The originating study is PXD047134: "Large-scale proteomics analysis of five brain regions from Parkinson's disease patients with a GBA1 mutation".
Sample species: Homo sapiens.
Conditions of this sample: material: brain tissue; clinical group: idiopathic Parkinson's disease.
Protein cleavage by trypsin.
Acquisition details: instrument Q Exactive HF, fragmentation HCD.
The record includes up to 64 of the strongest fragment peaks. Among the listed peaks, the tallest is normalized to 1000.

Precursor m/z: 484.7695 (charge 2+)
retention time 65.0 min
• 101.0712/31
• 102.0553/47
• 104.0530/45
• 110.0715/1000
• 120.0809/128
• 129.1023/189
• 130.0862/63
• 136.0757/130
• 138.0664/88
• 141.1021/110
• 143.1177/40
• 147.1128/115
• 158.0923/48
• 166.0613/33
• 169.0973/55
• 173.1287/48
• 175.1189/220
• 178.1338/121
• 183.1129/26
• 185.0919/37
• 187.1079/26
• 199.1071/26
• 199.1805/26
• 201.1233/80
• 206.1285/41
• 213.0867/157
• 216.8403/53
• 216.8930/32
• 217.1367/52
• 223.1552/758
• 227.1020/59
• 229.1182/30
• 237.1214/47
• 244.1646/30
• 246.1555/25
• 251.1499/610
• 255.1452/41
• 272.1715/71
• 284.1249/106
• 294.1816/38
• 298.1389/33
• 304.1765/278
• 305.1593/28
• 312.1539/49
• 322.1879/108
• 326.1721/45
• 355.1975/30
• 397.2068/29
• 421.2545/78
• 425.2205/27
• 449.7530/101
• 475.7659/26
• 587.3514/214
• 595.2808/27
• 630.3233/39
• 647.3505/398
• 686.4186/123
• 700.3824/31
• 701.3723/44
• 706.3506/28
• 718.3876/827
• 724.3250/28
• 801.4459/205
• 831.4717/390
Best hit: HLAPEVFR
Match probability: 0.99
Not ruled out: none found
PTMs: none | Chemical formula: C45H69N13O11 | Calculated monoisotopic mass: 967.5240 Da | Error: +0.5 ppm | Explained intensity: 68% | Bonds covered: 6 of 7 | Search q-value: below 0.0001 | Protein match: Actin-binding LIM protein 1 (ABLIM1, O14639) | Residues: 743-750 | Neutral mass: 967.524 Da | Residues the ladder does not order: P4-E5
Assigned peaks:
m/z 110.0715: H immonium
m/z 718.3876: y6
m/z 223.1552: a2
m/z 251.1499: b2
m/z 647.3505: b6
m/z 831.4717: y7
m/z 304.1765: b3-H2O
m/z 175.1189: y1
m/z 120.0809: F immonium
m/z 141.1021: internal-AP-CO
m/z 322.1879: b3
m/z 201.1233: internal-EV-CO
m/z 421.2545: y3
m/z 227.1020: internal-PE
m/z 169.0973: internal-AP
m/z 158.0923: y1-NH3
m/z 102.0553: E immonium
m/z 326.1721: internal-PEV
m/z 630.3233: y5-NH3
m/z 298.1389: internal-APE
m/z 700.3824: y6-H2O
m/z 229.1182: internal-EV
m/z 397.2068: internal-APEV
m/z 305.1593: y2-NH3
m/z 475.7659: precursor-H2O++
m/z 199.1071: internal-PE-CO